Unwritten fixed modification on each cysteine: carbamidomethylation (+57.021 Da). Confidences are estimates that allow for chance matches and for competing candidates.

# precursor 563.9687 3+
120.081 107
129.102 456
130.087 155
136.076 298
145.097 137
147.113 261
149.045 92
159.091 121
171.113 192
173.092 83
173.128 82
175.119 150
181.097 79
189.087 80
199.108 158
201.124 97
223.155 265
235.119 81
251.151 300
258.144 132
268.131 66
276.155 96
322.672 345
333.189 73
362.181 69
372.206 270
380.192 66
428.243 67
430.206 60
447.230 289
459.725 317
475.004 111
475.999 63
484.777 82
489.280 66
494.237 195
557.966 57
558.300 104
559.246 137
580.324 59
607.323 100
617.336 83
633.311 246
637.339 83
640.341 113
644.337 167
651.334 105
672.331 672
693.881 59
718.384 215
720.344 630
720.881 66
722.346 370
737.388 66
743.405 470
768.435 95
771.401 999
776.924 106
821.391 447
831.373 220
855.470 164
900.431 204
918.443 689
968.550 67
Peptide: HLENLDLSKNHLEK
Conf.: 99%
Calculated monoisotopic mass: 1688.8846 Da
Mass error: -0.2 ppm
Matched intensity: 28%
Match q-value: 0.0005
From protein: LRRCT domain-containing protein (LOC127367924, A0A8C4H426)
Location: 172-185
Taxon: Dicentrarchus labrax
Neutral mass: 1688.884 Da
Peptide ends: one end was not made by the enzyme
Peak identities: 147.113 [y1+] | 276.155 [y2+] | 640.341 [y5+] | 768.435 [y6+] | 855.470 [y7+] | 428.243 [y7++] | 968.550 [y8+] | 484.777 [y8++] | 776.924 [y13++] | 251.151 [b2+] | 380.192 [b3+] | 494.237 [b4+] | 607.323 [b5+] | 722.346 [b6+] | 651.334 [b11++] | 129.102 [y1-H2O+] | 130.087 [y1-NH3+] | 258.144 [y2-H2O+] | 362.181 [b3-H2O+] | 223.155 [a2+] | 557.966 [p-H2O+++] | 558.300 [p-NH3+++]

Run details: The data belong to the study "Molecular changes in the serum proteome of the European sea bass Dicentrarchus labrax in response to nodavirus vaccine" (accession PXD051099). Species: Dicentrarchus labrax. Sample details: material: blood serum. Proteolysis: trypsin. Recorded on Orbitrap Exploris 480.